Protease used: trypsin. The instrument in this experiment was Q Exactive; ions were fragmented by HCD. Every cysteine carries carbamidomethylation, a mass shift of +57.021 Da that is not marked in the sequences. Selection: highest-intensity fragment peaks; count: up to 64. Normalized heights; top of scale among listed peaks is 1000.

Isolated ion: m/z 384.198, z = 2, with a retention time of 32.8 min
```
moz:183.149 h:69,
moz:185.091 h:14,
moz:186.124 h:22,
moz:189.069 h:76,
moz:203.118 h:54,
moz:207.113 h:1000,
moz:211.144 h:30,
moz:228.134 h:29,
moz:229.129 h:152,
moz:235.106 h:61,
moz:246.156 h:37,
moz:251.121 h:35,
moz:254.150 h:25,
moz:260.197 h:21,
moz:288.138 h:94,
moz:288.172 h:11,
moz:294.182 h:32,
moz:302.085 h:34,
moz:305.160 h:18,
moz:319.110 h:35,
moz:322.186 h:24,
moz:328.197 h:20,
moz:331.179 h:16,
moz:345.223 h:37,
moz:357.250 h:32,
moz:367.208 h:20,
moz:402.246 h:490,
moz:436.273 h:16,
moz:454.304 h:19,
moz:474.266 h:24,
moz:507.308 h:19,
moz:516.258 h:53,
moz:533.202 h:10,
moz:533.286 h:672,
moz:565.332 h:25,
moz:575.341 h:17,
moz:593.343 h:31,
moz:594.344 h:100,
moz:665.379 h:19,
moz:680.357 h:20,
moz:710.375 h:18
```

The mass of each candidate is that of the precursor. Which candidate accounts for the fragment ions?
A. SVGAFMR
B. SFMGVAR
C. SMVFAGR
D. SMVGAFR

Candidate B.

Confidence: near certain
Fragment assignments: 246.156 y2 +AR | 345.223 y3 +V | 402.246 y4 +G | 533.286 y5 +M | 680.357 y6 +F | 235.106 b2 +SF | 229.129 y2-NH3 | 328.197 y3-NH3 | 516.258 y5-NH3 | 207.113 a2 | 189.069 int(MG) | 228.134 int(GVA) | 288.138 int(MGV)